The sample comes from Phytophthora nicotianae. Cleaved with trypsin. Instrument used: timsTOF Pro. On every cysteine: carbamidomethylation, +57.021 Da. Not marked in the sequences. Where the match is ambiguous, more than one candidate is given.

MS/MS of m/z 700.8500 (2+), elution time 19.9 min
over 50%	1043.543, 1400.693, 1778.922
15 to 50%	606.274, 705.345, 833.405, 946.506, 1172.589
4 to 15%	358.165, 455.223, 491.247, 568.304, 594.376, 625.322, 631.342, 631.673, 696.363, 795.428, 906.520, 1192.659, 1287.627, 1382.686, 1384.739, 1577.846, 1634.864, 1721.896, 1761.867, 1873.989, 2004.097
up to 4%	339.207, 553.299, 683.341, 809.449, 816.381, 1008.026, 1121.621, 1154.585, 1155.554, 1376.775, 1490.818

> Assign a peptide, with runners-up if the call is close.
LDEPLQVDGSEAK
Match confidence: 99%

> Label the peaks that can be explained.
339.207 (int PLQ), 358.165 (b3), 455.223 (b4), 491.247 (y5), 553.299 (int PLQVD), 568.304 (b5), 606.274 (y6), 696.363 (b6), 705.345 (y7), 795.428 (b7), 816.381 (y8-NH3), 833.405 (y8), 946.506 (y9), 1043.543 (y10), 1154.585 (y11-H2O), 1155.554 (y11-NH3), 1172.589 (y11), 1287.627 (y12), 1400.693 (p)